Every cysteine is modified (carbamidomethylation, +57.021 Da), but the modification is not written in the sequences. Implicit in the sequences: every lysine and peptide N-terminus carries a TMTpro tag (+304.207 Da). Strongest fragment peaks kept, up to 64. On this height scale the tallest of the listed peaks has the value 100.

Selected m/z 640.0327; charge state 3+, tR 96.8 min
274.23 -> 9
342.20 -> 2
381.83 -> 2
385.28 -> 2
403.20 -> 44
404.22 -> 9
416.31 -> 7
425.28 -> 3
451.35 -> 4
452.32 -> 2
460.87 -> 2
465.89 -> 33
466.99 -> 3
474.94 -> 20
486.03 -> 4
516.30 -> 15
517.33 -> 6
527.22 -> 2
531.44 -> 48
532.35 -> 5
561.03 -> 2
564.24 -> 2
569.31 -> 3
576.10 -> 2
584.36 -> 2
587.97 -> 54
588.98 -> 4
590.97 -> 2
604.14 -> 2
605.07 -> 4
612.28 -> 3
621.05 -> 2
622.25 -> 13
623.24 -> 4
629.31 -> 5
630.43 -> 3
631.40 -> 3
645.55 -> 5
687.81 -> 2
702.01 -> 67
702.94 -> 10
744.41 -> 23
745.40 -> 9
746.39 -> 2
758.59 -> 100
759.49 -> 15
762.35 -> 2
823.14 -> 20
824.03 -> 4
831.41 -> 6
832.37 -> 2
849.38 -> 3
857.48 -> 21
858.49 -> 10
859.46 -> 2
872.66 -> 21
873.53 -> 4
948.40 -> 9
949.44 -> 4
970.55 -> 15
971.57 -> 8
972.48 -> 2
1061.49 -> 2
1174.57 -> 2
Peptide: QAEESVLIDILEVR, secure
Modified residues: only the fixed ones | Mass error: +1.0 ppm | Cleavages seen: 10 of 13 | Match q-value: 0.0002 | Protein match: VPS10 domain-containing receptor SorCS2 (SORCS2, Q96PQ0) | Measured neutral mass: 1917.076 Da | Stretches of unproven order: Q1-E4
Fragment ions: y2 +VR = 274.23, y3 +E = 403.20, y4 +L = 516.30, y5 +I = 629.31, y6 +D = 744.41, y7 +I = 857.48, y8 +L = 970.55, b4 = 762.35, b5 +S = 849.38, b6 +V = 948.40, b6²⁺ = 474.94, b7 +L = 1061.49, b7²⁺ = 531.44, b8 +I = 1174.57, b8²⁺ = 587.97, b9²⁺ +D = 645.55, b10²⁺ +I = 702.01, b11²⁺ +L = 758.59, b12²⁺ +E = 823.14, b13²⁺ +V = 872.66, b5-H2O = 831.41, y3 13C = 404.22, y4 13C = 517.33, y5 13C = 630.43, y6 13C = 745.40, y7 13C = 858.49, b6 13C = 949.44, y8 13C = 971.57

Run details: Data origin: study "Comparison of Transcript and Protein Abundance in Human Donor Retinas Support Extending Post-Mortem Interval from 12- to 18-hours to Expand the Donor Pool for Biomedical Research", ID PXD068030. The sample was taken from Homo sapiens. The peptides result from digestion with trypsin. The spectra come from Orbitrap Eclipse, and fragmentation was by CID. The fragment scans are low resolution (about ±0.5 m/z).